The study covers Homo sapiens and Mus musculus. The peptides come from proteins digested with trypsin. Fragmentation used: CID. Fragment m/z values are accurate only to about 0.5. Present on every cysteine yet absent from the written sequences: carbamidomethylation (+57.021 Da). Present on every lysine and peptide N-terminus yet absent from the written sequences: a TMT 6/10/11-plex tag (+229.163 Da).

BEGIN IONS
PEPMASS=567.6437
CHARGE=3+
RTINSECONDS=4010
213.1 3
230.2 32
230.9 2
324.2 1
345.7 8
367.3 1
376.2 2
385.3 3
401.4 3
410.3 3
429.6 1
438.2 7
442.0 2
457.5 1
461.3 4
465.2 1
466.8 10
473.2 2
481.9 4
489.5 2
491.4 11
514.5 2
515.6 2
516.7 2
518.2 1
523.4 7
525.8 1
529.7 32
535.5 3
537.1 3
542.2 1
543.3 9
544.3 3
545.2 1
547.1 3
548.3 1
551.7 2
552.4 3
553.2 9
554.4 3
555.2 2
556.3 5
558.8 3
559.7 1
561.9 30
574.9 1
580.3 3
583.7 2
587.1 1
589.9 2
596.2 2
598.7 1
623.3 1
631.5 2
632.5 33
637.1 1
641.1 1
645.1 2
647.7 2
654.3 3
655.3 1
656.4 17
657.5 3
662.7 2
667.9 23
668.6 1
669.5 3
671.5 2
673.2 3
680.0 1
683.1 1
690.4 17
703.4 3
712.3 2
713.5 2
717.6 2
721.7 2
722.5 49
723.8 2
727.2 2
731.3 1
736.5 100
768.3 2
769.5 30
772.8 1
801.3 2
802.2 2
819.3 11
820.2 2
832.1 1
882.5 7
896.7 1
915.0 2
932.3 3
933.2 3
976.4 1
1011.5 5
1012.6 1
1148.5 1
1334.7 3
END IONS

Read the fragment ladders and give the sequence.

Taking the precursor at m/z 567.6437 with its charge of 3+, we get a neutral mass of 1699.909 Da.

y fragments, read from the C-terminus, starting with one water and one proton (19.018):
y2 230.2: +211.2 = maybe N + P; order not shown
y4 438.2: +208.0 = maybe A + H; order not shown
y5 553.2: +115.0 = D
y6 690.4: +137.2 = H
y7 819.3: +128.9 = E
y8 932.3: +113.0 = L/I
Mass difference, last y ion to MH+: 768.6 = an unresolved gap

b ions, from the N-terminus, starting at a proton (1.007):
b 543.3: +542.3 = an unresolved gap
b 656.4: +113.1 = L/I
b 769.5: +113.1 = L/I
b 882.5: +113.0 = L/I
b 1011.5: +129.0 = E
b 1334.7: +323.2 = maybe C(+57.02) + Y, or H + W; order not shown
Final b -> MH+ less water: 348.2 = an unresolved gap

Given the precursor mass, the b ion at 1334.7 and the y ion at 438.2 break bonds that are 71.0 apart: A
Given the precursor mass, the b ion at 1334.7 and the y ion at 230.2 break bonds that are 137.0 apart: H

Putting the steps together: (542.3 Da)LLLEHDAH(211.2 Da). This is not a full sequence. L stands for leucine or isoleucine, which have the same mass.

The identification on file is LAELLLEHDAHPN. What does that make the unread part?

542.3 = (+229.16)-LAE (calculated 542.327)
211.2 = PN (calculated 211.096)
Total: 1699.910 Da calculated, 1699.909 Da from the precursor.

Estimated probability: 99%
Peaks accounted for: y2 230.2, y4 438.2, y5 553.2, y6 690.4, y6^2 345.7, y7 819.3, y7^2 410.3, y8 932.3, y8^2 466.8, y9^2 523.4, b3 543.3, b4 656.4, b5 769.5, b6 882.5, b7 1011.5, b9^2 632.5, b10 1334.7, b10^2 667.9, b11^2 736.5, b11^3 491.4, y2-NH3 213.1, y6-NH3 673.2, y7-H2O 801.3, precursor-H2O^3 561.9, b3 13C 544.3, b4 13C 657.5, y7 13C 820.2, b7 13C 1012.6